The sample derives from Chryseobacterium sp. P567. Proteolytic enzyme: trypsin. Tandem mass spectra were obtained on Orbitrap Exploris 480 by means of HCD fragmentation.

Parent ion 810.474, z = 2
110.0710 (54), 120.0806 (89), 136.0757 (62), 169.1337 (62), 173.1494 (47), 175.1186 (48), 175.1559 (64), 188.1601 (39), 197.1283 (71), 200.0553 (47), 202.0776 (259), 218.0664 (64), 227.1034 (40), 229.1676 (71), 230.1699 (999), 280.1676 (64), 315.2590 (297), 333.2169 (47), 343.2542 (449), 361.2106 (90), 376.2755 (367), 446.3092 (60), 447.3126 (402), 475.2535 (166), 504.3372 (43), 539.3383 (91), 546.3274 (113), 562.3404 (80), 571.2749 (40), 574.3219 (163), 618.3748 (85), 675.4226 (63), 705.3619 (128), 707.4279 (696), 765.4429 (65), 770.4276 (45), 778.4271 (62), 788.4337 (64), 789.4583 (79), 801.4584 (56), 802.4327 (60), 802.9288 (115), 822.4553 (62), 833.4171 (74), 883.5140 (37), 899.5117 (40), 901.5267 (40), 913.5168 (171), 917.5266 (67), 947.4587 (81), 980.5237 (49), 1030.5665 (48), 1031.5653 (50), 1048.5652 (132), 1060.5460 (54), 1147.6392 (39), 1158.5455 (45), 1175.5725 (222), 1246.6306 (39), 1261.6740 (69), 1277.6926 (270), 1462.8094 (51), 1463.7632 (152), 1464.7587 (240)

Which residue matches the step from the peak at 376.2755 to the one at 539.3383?
With a residue mass of 163.0633, tyrosine (Y) matches the gap of 163.0628.

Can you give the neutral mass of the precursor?
Multiplying (m/z − 1.00728) by 2 gives a neutral mass of 1618.933 Da.

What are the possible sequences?
(tmt)-IPSISADPAYK(tmt)
Estimated confidence: near certain

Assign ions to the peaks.
136.0757 = Imm-Y | 230.1699 = cleaved tag | 315.2590 = a1 | 343.2542 = b1 | 376.2755 = y1 | 539.3383 = y2 | 571.2749 = internal PSISAD | 707.4279 = y4 | 822.4553 = y5 | 913.5168 = b7 | 980.5237 = y7 | 1277.6926 = y10